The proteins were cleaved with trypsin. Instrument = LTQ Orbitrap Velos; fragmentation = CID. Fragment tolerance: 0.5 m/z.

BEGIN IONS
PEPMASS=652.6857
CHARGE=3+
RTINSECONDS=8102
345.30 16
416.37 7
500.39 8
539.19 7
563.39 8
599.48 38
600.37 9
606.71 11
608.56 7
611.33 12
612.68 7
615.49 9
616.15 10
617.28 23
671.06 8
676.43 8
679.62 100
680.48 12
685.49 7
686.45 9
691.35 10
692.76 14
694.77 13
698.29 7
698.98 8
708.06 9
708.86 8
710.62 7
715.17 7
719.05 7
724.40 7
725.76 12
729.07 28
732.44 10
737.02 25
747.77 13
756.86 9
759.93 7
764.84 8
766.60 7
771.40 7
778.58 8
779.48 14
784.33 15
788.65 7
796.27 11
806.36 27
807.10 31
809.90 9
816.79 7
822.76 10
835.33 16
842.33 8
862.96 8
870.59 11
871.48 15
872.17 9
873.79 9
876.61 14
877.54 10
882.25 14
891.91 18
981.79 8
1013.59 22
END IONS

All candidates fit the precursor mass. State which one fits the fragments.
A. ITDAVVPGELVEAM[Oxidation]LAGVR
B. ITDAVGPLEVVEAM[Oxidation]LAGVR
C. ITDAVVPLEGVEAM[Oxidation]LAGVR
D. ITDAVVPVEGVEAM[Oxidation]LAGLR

Choice D (ITDAVVPVEGVEAM[Oxidation]LAGLR).

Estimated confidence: 0.99
Fragment ions: 679.62 [y13++]; 599.48 [b6+]; 729.07 [y14++]; 891.91 [b18++]; 345.30 [y3+]; 835.33 [b17++]; 871.48 [y17++]; 876.61 [y8+]; 600.37 [b6+ isotope]; 981.79 [b10+]; 500.39 [b5+]; 676.43 [y6+]; 778.58 [y15++]; 416.37 [y4+]